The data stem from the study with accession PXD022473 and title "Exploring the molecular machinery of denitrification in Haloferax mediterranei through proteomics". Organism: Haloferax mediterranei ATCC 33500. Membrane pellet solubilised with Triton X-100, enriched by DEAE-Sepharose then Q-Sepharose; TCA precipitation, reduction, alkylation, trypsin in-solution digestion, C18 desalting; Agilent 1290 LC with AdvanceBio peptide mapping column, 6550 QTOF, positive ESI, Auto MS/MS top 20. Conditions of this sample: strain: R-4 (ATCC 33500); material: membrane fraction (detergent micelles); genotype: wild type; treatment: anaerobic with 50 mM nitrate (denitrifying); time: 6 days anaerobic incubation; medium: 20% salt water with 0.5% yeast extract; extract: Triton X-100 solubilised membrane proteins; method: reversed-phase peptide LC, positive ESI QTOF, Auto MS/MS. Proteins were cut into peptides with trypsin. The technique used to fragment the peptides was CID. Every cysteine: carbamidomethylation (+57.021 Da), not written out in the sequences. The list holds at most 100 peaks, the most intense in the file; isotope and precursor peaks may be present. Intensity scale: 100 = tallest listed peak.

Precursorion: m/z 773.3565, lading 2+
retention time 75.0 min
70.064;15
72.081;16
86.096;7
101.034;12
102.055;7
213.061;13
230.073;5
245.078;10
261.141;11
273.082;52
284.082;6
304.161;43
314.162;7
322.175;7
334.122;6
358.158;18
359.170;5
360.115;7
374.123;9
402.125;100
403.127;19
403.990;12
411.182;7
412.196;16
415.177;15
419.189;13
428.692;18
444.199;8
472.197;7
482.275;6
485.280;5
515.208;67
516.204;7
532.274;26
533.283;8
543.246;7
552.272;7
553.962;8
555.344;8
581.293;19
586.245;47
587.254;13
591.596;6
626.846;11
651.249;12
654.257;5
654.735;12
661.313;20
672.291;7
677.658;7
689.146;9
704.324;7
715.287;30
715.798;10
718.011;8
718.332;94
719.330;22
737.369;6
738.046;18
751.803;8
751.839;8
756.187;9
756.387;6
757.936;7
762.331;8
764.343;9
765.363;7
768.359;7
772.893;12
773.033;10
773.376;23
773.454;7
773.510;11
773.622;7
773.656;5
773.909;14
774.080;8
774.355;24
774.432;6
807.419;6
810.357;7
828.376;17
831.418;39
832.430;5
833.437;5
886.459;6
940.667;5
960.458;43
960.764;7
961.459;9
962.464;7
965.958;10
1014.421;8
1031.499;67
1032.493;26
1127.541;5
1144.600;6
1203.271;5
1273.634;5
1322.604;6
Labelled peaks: 86.096 L/I immonium, 101.034 b1, 102.055 E immonium, 245.078 int. DE, 273.082 b3, 304.161 y2, 358.158 int. DEL, 402.125 b4, 403.127 b4 isotope, 419.189 y3, 515.208 b5, 532.274 y4, 586.245 b6, 661.313 y5, 715.287 b7, 718.332 y6, 719.330 y6 isotope, 764.343 parent-H2O++, 810.357 b8-H2O, 828.376 b8, 831.418 y7, 960.458 y8, 961.459 y8 isotope, 962.464 y8 2nd isotope, 1014.421 b10, 1031.499 y9, 1032.493 y9 isotope, 1144.600 y10, 1273.634 y11
Proposed sequence: [Carbamyl]-GGDELAELGELDER
Estimated probability: 90%
Other possibilities: none
Theoretical neutral mass: 1544.6954 Da
Mass error: +1.9 ppm
Protein match: Uncharacterized protein (HFX_2772, I3R888)
Measured neutral mass: 1544.698 Da
Order taken from the database: G2-D3, E13-R14